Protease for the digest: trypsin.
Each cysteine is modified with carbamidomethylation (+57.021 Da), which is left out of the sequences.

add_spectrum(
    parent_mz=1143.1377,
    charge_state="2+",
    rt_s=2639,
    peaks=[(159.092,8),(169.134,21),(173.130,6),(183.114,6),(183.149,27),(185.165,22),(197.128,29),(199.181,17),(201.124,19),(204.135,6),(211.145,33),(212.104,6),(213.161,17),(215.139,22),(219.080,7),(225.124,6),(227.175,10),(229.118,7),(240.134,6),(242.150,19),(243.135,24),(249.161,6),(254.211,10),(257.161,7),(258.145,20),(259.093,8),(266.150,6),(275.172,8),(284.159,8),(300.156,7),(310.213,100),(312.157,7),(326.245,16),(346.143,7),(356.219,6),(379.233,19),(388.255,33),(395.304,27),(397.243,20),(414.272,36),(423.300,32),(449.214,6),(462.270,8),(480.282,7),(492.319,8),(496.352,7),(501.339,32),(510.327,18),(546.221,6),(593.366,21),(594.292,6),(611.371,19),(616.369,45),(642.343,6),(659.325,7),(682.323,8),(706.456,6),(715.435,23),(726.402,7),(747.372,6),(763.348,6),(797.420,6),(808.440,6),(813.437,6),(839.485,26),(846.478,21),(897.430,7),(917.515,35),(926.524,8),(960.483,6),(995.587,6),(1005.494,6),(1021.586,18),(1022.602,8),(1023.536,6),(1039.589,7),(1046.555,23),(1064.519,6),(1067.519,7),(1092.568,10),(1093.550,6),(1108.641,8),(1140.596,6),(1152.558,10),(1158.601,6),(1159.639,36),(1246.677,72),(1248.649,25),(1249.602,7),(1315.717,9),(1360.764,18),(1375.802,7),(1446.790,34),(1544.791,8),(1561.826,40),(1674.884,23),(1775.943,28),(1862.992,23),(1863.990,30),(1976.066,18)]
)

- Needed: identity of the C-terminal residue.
  Lysine, symbol K.

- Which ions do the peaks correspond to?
  y_2 275.172, y_3 388.255, y_4 501.339, y_5 616.369, y_6 715.435, y_7 846.478, y_8 917.515, y_9 1046.555, y_10 1159.639, y_11 1246.677, y_13 1446.790, y_14 1561.826, y_15 1674.884, y_16 1775.943, y_17 1862.992, y_18 1976.066, b_2 211.145, b_3 310.213, b_4 423.300, b_5 510.327, b_6 611.371, b_8 839.485, b_9 926.524, b_10 1039.589, y_2-H2O 257.161, y_2-NH3 258.145, y_14-NH3 1544.791, b_5-H2O 492.319, b_6-H2O 593.366, b_7-H2O 706.456, b_10-H2O 1021.586, b_11-H2O 1108.641, a_2 183.149, a_4 395.304, int PV-CO 169.134, int LS-CO 173.130, int LS-H2O 183.114, int VL-CO 185.165, int PV 197.128, int IL-CO 199.181, int LS 201.124, int VL 213.161, int TL 215.139, int LE-H2O 225.124, int IL 227.175, int LD 229.118, int LQ 242.150, int LE 243.135, int MVD 346.143, int PVLS 397.243, y_17 isotope 1863.990

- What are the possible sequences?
  LPVLSTLDSISLEAMVDILQK
Est. probability: 99%

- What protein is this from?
  ATP-dependent Clp protease ATP-binding subunit ClpX (clpX, O25926, Helicobacter pylori), residues 334 to 354.